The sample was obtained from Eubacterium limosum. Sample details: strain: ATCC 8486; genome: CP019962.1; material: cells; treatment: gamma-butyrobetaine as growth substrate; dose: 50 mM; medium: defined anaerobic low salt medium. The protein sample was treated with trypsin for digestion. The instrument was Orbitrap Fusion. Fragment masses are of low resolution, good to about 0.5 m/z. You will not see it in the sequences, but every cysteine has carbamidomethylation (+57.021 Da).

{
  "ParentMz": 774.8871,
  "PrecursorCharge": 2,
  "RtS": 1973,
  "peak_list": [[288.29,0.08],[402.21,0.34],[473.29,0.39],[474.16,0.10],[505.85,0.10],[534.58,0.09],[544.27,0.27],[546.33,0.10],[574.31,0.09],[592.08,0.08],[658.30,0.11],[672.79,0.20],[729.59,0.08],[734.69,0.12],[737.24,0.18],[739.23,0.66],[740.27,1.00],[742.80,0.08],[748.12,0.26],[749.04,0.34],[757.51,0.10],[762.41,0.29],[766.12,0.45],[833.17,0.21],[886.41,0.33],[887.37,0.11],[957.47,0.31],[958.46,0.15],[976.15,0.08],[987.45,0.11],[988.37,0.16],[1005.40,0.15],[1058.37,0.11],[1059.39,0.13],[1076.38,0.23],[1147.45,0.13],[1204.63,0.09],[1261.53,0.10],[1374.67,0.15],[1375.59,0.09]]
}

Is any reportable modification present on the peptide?
Nope.

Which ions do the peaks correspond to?
- 288.29: y2
- 402.21: y3
- 473.29: y4
- 474.16: y4 M+1
- 544.27: y5
- 592.08: b5
- 766.12: precursor-H2O^2
- 886.41: y8
- 887.37: y8 M+1
- 957.47: y9
- 958.46: y9 M+1
- 987.45: b9-H2O
- 988.37: b9-NH3
- 1005.40: b9
- 1058.37: b10-H2O
- 1059.39: b10-NH3
- 1076.38: b10
- 1147.45: b11
- 1261.53: b12
- 1374.67: b13
- 1375.59: b13 M+1

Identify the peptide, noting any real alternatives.
1) ESDFLADNLAANIR (0.99)

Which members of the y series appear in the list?
y2, y3, y4, y5, y8 and y9.

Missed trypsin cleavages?
It has none.

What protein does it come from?
Probable nitronate monooxygenase (PTZ04_01720, A0ABT5ULS8), residues 52 to 65 (not unique: other genes encoding it, 1).